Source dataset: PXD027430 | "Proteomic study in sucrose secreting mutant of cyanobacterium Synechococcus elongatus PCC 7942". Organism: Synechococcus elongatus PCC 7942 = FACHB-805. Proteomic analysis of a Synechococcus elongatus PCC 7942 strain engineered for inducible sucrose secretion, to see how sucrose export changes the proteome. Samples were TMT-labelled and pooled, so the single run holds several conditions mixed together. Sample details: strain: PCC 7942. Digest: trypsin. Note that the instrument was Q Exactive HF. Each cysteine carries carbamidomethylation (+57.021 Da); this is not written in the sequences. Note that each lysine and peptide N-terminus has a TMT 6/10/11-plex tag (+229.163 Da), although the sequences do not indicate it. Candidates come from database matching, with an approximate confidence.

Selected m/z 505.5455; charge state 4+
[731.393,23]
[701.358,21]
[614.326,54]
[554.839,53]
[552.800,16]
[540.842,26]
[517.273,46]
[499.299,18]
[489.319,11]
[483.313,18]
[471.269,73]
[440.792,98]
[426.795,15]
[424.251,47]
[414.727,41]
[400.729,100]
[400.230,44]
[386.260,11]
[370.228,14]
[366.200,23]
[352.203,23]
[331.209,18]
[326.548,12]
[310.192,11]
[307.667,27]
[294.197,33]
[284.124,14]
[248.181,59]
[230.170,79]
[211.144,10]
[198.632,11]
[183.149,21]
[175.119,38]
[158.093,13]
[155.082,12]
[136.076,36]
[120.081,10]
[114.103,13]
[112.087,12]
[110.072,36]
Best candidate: GHVKPMPLSPGEVGR
Estimated probability: 0.99
Modified residues: only the fixed ones
Chemical formula: C84[13C]8H153N23[15N]2O23S
Precursor mass error: +1.4 ppm
Explained intensity: 54%
Residues the ladder does not order: G1-H2, V3-K4, P7-L8, G11-E12, V13-G14
Identified fragments: 440.792 = b4 2+, 230.170 = tag ion, 614.326 = y6, 554.839 = b6 2+, 424.251 = b2, 517.273 = y5, 175.119 = y1, 110.072 = imm(H), 294.197 = b4 3+, 307.667 = y6 2+, 183.149 = internal PL-CO, 701.358 = y7, 331.209 = y3, 370.228 = b6 3+, 284.124 = internal PGE, 158.093 = y1-NH3, 155.082 = internal PG, 326.548 = b5 3+, 112.087 = imm(R-NH3), 489.319 = b5 2+, 211.144 = internal PL